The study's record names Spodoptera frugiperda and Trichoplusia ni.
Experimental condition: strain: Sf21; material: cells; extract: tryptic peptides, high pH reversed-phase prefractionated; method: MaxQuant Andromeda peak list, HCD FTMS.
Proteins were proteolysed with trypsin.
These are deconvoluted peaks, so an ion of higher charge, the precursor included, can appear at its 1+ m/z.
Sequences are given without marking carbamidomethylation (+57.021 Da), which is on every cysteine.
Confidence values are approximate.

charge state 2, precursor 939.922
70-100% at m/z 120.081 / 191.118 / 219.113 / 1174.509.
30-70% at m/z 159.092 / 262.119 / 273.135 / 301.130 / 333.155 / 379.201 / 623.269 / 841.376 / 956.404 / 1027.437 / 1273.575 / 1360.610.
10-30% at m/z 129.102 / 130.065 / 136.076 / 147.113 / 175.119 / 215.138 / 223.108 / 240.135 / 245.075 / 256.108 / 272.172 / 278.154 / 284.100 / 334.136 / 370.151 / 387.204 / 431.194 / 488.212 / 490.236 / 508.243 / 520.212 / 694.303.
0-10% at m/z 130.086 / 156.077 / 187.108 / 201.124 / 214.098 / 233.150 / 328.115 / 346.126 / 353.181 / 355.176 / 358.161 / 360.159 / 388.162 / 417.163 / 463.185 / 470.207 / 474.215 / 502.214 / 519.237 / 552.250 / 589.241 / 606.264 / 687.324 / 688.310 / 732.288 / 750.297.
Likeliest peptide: AFNWSVFADFADETMK
Probability: 99%
Chemical formula: C87H119N19O26S
Monoisotopic mass: 1877.8294 Da
Protein: Ran-specific GTPase-activating protein (LOC118275133, A0A2H1WVM0)
Taxon: Spodoptera frugiperda
Neutral mass: 1877.829 Da
Order not fixed by the main ion series: A1-F2
Matched peaks:
- 120.081: imm(F)
- 129.102: y1-H2O
- 130.086: y1-NH3
- 147.113: y1
- 159.092: imm(W)
- 187.108: internal SV
- 191.118: a2
- 219.113: b2
- 245.075: internal DE
- 262.119: internal FN
- 273.135: internal NW-CO
- 278.154: y2
- 301.130: internal NW
- 328.115: internal DET-H2O
- 333.155: b3
- 346.126: internal DET
- 370.151: internal NWS-H2O
- 379.201: y3
- 388.162: internal NWS
- 417.163: internal ADET
- 463.185: internal FADE
- 490.236: y4-H2O
- 502.214: b4-NH3
- 508.243: y4
- 519.237: b4
- 589.241: b5-NH3
- 606.264: b5
- 623.269: y5
- 687.324: b6-H2O
- 688.310: b6-NH3
- 694.303: y6
- 841.376: y7
- 956.404: y8
- 1027.437: y9
- 1174.509: y10
- 1273.575: y11
- 1360.610: y12